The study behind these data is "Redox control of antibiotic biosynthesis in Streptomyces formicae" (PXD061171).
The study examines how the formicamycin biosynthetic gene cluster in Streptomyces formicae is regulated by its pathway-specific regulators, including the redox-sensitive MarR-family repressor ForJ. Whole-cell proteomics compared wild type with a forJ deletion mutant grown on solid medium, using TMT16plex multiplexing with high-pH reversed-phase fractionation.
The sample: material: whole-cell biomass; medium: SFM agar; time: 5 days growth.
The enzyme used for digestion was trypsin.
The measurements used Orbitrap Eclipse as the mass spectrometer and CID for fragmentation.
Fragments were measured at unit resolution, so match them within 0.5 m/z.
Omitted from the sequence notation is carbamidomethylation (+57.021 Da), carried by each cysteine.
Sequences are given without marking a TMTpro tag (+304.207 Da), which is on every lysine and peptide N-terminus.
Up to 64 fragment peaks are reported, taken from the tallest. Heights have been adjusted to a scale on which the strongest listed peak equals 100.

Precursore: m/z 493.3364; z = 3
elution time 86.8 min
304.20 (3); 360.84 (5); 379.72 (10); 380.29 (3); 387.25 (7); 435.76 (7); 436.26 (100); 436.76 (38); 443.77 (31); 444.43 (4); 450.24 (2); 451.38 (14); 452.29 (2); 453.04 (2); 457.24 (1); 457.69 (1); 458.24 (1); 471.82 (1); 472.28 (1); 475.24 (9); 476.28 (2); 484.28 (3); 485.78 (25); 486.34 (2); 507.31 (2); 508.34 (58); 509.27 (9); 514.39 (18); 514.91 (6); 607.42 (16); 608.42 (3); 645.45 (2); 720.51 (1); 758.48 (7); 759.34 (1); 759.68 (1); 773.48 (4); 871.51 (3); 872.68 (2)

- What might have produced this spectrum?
  GLAVIIVGK
ID confidence: 99%
Alternative assignments: none

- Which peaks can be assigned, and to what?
  436.26: b6++
508.34: y2
485.78: b7++
514.39: b8++
607.42: y3
451.38: y1
379.72: b5++
475.24: b2
509.27: y2 M+1
758.48: b5
360.84: y4++
871.51: b6
304.20: y3++
608.42: y3 M+1
645.45: b4
872.68: b6 M+1
452.29: y1 M+1
476.28: b2 M+1
720.51: y4
759.34: b5 M+1

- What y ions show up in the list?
  y1, y2, y3 and y4.

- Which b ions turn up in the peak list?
  b2, b4, b5, b6, b7 and b8.